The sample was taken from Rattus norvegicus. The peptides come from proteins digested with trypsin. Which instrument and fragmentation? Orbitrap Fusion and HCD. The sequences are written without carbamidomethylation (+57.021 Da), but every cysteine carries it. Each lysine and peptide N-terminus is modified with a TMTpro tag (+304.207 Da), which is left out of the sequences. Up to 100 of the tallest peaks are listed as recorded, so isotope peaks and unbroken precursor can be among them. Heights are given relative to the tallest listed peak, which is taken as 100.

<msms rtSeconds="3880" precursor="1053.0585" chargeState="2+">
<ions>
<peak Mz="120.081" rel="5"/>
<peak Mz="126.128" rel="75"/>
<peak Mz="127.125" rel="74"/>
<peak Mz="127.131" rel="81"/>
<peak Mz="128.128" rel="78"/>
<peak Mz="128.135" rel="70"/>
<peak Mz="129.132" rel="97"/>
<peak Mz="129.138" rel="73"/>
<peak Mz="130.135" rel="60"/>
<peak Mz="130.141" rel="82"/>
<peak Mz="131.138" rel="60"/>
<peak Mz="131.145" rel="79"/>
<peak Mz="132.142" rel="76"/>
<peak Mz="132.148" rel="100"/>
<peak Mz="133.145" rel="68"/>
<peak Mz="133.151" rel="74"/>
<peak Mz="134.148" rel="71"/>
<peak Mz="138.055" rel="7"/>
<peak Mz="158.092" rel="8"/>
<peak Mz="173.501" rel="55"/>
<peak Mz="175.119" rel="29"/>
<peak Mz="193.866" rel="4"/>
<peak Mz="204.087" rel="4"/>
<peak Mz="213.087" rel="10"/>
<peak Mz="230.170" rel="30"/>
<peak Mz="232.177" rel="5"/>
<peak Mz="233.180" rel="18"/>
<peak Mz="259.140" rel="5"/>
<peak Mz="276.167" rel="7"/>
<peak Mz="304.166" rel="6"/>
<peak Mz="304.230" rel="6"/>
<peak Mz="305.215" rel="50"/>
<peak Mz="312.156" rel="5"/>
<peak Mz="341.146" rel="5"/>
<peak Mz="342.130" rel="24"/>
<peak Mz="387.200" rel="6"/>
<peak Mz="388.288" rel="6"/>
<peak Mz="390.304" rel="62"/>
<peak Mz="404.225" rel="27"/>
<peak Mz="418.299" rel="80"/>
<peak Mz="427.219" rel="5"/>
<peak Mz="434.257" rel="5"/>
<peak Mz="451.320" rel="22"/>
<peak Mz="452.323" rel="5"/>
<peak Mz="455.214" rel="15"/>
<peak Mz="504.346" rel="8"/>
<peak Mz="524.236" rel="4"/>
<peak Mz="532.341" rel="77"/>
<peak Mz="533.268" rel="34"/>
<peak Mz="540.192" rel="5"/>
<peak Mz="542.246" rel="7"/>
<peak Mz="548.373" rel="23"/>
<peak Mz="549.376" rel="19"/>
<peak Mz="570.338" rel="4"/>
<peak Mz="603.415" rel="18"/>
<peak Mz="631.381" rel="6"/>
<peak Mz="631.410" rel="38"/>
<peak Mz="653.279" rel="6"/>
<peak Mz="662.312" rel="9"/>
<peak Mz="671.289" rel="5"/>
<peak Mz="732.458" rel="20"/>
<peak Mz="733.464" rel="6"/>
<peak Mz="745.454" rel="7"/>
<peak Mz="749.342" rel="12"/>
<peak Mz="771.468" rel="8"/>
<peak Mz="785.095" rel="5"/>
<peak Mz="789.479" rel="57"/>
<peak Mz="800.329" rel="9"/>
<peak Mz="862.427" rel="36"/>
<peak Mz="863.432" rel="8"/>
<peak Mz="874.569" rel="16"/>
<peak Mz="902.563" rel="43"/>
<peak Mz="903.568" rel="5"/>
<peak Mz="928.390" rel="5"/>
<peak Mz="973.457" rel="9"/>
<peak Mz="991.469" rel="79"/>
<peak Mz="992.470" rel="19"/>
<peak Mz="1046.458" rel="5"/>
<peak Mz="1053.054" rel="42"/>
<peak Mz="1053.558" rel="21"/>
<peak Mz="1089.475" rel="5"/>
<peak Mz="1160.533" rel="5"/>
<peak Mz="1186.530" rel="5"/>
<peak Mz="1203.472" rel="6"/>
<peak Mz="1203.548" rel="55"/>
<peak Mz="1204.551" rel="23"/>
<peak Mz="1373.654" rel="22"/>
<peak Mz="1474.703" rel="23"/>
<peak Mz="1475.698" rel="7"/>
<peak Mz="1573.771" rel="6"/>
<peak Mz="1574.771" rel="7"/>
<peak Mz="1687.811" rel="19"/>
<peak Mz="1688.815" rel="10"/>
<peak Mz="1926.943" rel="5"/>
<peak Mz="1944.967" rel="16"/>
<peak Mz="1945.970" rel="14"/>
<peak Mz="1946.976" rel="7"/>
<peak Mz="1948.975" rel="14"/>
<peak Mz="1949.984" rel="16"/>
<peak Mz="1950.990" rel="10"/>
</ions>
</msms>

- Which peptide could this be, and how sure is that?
  INVTGIPDELSEEQTR
ID confidence: 0.99

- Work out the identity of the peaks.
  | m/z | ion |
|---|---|
| 132.15 | reporter ion |
| 129.13 | reporter ion |
| 130.14 | reporter ion |
| 127.13 | reporter ion |
| 418.30 | b(1) |
| 991.47 | y(8) |
| 131.15 | reporter ion |
| 128.13 | reporter ion |
| 532.34 | b(2) |
| 132.14 | reporter ion |
| 126.13 | reporter ion |
| 133.15 | reporter ion |
| 127.13 | reporter ion |
| 129.14 | reporter ion |
| 134.15 | reporter ion |
| 128.14 | reporter ion |
| 133.15 | reporter ion |
| 390.30 | a(1) |
| 130.14 | reporter ion |
| 131.14 | reporter ion |
| 789.48 | b(5) |
| 1203.55 | y(10) |
| 305.22 | whole tag |
| 902.56 | b(6) |
| 1053.05 | precursor²⁺ |
| 631.41 | b(3) |
| 862.43 | y(7) |
| 533.27 | y(4) |
| 175.12 | y(1) |
| 404.23 | y(3) |
| 342.13 | int PDE |
| 1204.55 | y(10) iso1 |
| 1474.70 | y(13) |
| 1373.65 | y(12) |
| 1053.56 | precursor²⁺ iso1 |
| 732.46 | b(4) |
| 992.47 | y(8) iso1 |
| 1687.81 | y(15) |
| 603.42 | a(3) |
| 874.57 | a(6) |
| 455.21 | int IPDE |
| 749.34 | y(6) |
| 1688.82 | y(15) iso1 |
| 213.09 | int PD |
| 973.46 | y(8)-H2O |
| 662.31 | y(5) |
| 504.35 | a(2) |
| 863.43 | y(7) iso1 |
| 158.09 | y(1)-NH3 |
| 771.47 | b(5)-H2O |
| 1574.77 | y(14) iso1 |
| 542.25 | int PDELS |
| 1475.70 | y(13) iso1 |
| 276.17 | y(2) |
| 1573.77 | y(14) |
| 387.20 | y(3)-NH3 |
| 733.46 | b(4) iso1 |
| 1186.53 | y(10)-NH3 |
| 671.29 | int PDELSE |
| 903.57 | b(6) iso1 |
| 1089.48 | y(9)-NH3 |
| 259.14 | y(2)-NH3 |

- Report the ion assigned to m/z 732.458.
  The peak at m/z 732.458 is the ion b(4), which here means the first 4 residues (INVT), charge 1+.

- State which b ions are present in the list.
  b1, b2, b3, b4, b5 and b6.

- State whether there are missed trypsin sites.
  No.